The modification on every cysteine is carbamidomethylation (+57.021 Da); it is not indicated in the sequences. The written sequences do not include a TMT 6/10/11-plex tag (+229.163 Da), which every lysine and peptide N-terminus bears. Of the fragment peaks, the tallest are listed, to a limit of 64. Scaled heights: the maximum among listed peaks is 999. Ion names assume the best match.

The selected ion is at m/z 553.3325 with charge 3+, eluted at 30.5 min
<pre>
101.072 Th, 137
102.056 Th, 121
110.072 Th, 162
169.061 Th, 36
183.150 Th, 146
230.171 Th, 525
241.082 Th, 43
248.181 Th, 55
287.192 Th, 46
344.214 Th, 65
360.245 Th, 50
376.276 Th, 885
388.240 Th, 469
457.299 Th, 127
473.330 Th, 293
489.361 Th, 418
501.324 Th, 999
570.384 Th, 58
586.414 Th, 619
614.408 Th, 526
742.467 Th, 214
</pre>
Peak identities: y1 +K 376.28, y2 +I 489.36, y3 +P 586.41, b1 +G 287.19, b2 +T 388.24, b3 +L 501.32, b4 +I 614.41, b5 +Q 742.47, a2 360.25, a3 473.33, immonium Q 101.07, immonium E 102.06, tag ion 230.17
Possible peptides:
#1 GTLIQEGGSPIK	0.99
Modified residues: only the fixed ones
Elemental formula: C68[13C]8H130N16[15N]2O22
Monoisotopic mass: 1656.9816 Da
Intensity explained: 88%
Cleavages seen: 8 of 11
Measured neutral mass: 1656.976 Da
Peptide ends: one end was not made by the enzyme
Order not shown by the fragments: E6-S9

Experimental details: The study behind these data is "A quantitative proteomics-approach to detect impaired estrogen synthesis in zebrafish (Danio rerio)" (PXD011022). The specimen is from Danio rerio. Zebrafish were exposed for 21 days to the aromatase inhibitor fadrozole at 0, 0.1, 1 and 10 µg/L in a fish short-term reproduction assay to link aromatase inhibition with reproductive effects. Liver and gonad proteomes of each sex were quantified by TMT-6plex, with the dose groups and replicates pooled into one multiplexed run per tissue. The sample was digested using trypsin. MS/MS acquired on Q Exactive.